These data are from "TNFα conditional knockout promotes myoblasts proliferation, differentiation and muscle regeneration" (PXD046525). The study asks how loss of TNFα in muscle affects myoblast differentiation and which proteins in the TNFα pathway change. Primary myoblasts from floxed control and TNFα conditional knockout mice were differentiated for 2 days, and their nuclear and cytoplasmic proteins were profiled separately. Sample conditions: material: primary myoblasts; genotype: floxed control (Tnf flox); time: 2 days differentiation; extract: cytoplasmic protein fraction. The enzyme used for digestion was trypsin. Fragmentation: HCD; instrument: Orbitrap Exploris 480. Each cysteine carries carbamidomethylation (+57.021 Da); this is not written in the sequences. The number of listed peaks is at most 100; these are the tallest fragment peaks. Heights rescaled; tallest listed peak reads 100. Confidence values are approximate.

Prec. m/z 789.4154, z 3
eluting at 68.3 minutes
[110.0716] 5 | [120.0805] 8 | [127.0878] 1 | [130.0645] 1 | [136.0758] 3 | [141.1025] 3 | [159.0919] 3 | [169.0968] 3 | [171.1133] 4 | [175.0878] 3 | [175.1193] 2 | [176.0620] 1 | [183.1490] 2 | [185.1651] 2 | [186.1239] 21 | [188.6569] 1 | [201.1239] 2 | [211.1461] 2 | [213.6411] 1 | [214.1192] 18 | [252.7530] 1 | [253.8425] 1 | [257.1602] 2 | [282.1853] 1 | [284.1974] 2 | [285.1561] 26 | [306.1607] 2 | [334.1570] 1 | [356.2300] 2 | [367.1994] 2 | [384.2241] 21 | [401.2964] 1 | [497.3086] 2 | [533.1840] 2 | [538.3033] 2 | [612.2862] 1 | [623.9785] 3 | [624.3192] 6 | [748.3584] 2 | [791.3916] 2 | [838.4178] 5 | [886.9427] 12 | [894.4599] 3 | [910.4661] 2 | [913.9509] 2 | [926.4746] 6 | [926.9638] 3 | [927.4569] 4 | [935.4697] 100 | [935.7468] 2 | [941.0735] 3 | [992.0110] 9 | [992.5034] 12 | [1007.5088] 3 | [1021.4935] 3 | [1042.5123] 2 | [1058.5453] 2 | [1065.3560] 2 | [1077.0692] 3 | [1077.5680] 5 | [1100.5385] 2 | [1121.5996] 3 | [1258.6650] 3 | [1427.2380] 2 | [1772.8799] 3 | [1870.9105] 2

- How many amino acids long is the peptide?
  Length: 22 residues.

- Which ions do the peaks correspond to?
  y1 at 175.1193, y4 at 538.3033, y9 at 1121.5996, y10 at 1258.6650, y15++ at 838.4178, y16 at 1772.8799, y16++ at 886.9427, y17++ at 935.4697, y18++ at 992.0110, y20++ at 1077.0692, b2 at 214.1192, b3 at 285.1561, b4 at 384.2241, b5 at 497.3086, y17-NH3++ at 926.9638, b4-NH3 at 367.1994, a2 at 186.1239, a3 at 257.1602, a4 at 356.2300, int(VA) at 171.1133, int(IP-CO) at 183.1490, int(LS) at 201.1239, int(IP) at 211.1461, int(AVI) at 284.1974, imm H at 110.0716, imm Y at 136.0758, y20++ iso1 at 1077.5680

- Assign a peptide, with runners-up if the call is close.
  NVAVIPPGTGMAHQVNLEYLSR
Estimated probability: 99%

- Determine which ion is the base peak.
  m/z: 935.4697 | Ion: y17++ | Description: the last 17 residues (PPGTGMAHQVNLEYLSR), charge 2+

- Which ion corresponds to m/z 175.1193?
  Ion: y1. m/z: 175.1193. Corresponds to the last residue (R), charge 1+.

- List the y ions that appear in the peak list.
  y1, y4, y9, y10, y15, y16, y17, y18 and y20.

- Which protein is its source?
  Iron-responsive element-binding protein 2 (Ireb2, Q811J3), residues 242 to 263.